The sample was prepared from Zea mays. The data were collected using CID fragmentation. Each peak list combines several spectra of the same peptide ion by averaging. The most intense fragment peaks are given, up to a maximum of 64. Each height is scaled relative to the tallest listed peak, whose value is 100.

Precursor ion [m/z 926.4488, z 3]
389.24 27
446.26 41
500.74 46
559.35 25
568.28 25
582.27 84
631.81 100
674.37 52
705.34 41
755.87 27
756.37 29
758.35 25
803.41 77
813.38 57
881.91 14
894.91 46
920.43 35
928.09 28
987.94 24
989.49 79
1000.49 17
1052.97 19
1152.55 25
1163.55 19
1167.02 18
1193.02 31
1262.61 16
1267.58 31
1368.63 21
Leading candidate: ALHEHNVQAYVFTDYWEDIGTIR
Conf.: 99%
Also possible: none found
Molecular formula: C127H181N33O38
Calculated mass: 2776.3245 Da
Bond coverage: 12 of 22
Source protein: Glucose-1-phosphate adenylyltransferase large subunit 2, chloroplastic/amyloplastic (AGP2, P55234)
Position in protein: 333-355
Species: Zea mays
Fragment annotation: 631.81: b11^2+, 582.27: b10^2+, 989.49: y8, 803.41: y7, 813.38: b14^2+, 674.37: y6, 500.74: b9^2+, 894.91: b15^2+, 705.34: b12^2+, 446.26: y4, 920.43: prec-H2O^3+, 1267.58: y10, 756.37: b13^2+ M+1, 755.87: b13^2+, 389.24: y3, 758.35: y12^2+, 1152.55: y9, 559.35: y5, 987.94: b16^2+, 1368.63: y11, 1163.55: b10, 1000.49: b9, 1262.61: b11